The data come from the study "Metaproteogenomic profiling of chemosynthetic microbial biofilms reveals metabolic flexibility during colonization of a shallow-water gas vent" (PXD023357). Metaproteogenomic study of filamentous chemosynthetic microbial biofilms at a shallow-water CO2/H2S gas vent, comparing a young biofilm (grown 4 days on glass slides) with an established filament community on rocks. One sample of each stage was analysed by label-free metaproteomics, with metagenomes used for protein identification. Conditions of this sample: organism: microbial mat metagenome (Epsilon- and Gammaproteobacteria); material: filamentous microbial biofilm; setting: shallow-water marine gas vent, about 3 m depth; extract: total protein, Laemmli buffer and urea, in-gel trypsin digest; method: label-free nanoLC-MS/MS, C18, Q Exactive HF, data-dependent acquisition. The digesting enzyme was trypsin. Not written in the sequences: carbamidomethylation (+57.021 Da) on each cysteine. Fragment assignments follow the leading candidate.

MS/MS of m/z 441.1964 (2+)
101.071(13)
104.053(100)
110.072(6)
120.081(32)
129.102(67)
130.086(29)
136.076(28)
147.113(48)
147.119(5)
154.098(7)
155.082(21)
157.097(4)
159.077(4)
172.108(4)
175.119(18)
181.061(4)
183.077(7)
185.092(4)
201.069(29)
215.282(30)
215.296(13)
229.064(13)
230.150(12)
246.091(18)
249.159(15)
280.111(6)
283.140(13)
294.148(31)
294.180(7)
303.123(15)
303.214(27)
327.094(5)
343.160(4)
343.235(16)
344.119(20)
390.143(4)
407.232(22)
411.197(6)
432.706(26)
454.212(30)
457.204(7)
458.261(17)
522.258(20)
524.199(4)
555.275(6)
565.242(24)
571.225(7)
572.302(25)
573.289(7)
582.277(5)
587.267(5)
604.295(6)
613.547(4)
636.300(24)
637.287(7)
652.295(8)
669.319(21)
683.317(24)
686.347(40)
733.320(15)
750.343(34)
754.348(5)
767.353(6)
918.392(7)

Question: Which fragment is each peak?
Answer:
imm. M: 104.053
y1-H2O: 129.102
y1-NH3: 130.086
y1: 147.113
b2-NH3: 229.064
y2-CH4SO: 230.150
b2: 246.091
y2: 294.148
int NDL: 343.160
y3-CH4SO: 343.235
int NND: 344.119
y3: 407.232
int NNDL: 457.204
y4-CH4SO: 458.261
y4: 522.258
y5-CH4SO: 572.302
y5: 636.300
y6-CH4SO: 686.347
y6-NH3: 733.320
y6: 750.343

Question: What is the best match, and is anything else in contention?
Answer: MNNDLM(ox)K
Confidence in the match: 99%

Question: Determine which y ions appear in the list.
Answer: y1, y2, y3, y4, y5 and y6.

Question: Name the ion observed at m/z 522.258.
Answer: m/z 522.258 is y4: the last 4 residues (DLMK), charge 1+.